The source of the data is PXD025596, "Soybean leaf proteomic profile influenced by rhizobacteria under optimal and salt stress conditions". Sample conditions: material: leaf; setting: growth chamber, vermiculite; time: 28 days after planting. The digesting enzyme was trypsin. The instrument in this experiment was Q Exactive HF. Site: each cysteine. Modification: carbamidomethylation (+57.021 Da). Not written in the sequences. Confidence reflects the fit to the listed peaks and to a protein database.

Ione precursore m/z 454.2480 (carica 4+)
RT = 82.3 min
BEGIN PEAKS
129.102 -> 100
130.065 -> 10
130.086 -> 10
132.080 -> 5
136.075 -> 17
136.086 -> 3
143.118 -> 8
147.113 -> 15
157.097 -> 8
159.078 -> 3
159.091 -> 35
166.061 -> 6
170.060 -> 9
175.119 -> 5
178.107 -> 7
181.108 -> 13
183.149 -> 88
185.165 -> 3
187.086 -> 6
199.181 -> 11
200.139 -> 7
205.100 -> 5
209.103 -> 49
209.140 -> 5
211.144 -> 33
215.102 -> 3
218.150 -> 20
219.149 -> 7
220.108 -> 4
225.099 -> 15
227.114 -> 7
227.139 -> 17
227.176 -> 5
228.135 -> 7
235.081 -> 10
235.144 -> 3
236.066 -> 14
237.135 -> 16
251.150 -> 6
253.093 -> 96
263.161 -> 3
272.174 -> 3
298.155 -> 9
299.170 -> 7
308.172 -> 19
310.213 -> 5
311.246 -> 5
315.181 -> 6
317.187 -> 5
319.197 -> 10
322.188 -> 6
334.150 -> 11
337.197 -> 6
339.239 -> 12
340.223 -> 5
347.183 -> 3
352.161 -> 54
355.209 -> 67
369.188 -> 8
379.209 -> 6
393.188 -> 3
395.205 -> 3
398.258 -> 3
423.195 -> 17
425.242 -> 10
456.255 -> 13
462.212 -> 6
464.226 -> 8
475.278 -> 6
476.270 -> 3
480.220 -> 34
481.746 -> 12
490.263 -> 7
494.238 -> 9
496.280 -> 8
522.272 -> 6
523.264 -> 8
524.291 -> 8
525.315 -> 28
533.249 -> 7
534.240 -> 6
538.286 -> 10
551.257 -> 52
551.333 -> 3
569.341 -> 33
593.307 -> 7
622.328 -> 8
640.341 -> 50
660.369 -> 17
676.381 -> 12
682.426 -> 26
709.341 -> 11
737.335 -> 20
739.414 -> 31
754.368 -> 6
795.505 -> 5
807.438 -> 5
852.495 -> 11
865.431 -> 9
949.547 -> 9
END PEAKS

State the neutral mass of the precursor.
1812.963 Da, which is the difference m/z − 1.00728 multiplied by 4.

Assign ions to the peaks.
129.102: y1-H2O | 130.086: y1-NH3 | 147.113: y1 | 159.091: immonium W | 178.107: y3²⁺ | 181.108: HA-CO internal | 183.149: PI-CO internal | 200.139: y2-H2O | 209.103: HA internal | 209.140: HV-CO internal | 211.144: PI internal | 215.102: VD internal | 218.150: y2 | 225.099: a2 | 228.135: VQ internal | 235.081: b2-H2O | 237.135: HV internal | 253.093: b2 | 263.161: y5²⁺ | 299.170: VQA internal | 308.172: AVH internal | 310.213: PIV internal | 315.181: WK internal | 317.187: y9³⁺ | 334.150: b3-H2O | 337.197: y3-H2O | 339.239: KPI internal | 352.161: b3 | 355.209: y3 | 379.209: AVHA internal | 425.242: PIVD internal | 462.212: b4-H2O | 475.278: y9²⁺ | 480.220: b4 | 481.746: b8²⁺ | 496.280: PIVDA internal | 523.264: a5 | 525.315: y5 | 533.249: b5-H2O | 538.286: b9²⁺ | 551.257: b5 | 622.328: y6-H2O | 640.341: y6 | 709.341: a6 | 737.335: b6 | 739.414: y7 | 852.495: y8 | 865.431: b7 | 949.547: y9

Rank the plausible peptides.
DHVQAWKPIVDAVHAK, very strong

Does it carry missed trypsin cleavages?
None were missed.